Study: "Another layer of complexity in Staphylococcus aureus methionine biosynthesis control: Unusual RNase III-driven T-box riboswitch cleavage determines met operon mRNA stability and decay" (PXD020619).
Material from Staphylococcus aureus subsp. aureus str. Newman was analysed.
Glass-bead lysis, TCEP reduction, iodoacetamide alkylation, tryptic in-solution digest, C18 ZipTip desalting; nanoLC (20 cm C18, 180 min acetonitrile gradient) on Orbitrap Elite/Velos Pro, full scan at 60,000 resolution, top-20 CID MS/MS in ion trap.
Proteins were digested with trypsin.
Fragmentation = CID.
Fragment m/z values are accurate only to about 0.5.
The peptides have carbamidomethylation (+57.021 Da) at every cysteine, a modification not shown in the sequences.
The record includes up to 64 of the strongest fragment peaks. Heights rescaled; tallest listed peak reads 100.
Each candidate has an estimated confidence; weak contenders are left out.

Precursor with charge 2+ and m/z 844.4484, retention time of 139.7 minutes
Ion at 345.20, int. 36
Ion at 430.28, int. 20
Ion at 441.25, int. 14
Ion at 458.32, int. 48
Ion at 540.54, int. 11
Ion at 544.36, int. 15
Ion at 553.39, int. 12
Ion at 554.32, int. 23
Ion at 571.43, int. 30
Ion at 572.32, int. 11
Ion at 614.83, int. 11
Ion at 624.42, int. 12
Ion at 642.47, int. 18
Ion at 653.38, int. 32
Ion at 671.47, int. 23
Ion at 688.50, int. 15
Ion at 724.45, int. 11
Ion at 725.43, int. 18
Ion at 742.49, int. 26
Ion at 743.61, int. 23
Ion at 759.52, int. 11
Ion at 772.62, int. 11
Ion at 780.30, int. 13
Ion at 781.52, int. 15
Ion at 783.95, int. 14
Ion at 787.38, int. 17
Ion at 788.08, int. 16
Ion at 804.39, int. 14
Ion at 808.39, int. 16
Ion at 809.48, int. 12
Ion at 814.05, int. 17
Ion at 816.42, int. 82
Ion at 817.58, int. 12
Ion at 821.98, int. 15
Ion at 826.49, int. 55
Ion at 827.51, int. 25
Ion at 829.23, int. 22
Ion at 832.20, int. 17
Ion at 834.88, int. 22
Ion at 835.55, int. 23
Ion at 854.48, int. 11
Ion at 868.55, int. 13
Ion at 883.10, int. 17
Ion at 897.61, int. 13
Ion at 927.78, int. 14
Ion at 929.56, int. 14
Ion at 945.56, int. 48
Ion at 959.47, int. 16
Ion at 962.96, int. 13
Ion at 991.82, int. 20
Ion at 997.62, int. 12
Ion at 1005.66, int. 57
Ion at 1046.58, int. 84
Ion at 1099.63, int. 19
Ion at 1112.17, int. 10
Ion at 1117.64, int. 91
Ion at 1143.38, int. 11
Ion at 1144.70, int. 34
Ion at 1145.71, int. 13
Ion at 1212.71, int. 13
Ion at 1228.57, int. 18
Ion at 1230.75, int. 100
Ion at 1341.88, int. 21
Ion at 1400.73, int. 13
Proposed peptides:
1. [Delta:H(2)C(2)]-FNGILATEGAEVLEAK, 75%
2. none of these, 25%
Labelled peaks:
688.50: y6
759.52: y7
816.42: y8
945.56: y9
1046.58: y10
1117.64: y11
1230.75: y12
1400.73: y14
345.20: b3
458.32: b4
571.43: b5
642.47: b6
929.56: b9
1228.57: b12
1341.88: b13
671.47: y6-NH3
742.49: y7-NH3
1099.63: y11-H2O
1212.71: y12-H2O
441.25: b4-NH3
553.39: b5-H2O
554.32: b5-NH3
624.42: b6-H2O
725.43: b7-H2O
854.48: b8-H2O
430.28: a4
835.55: prec-H2O 2+
572.32: b5 isotope
817.58: y8 isotope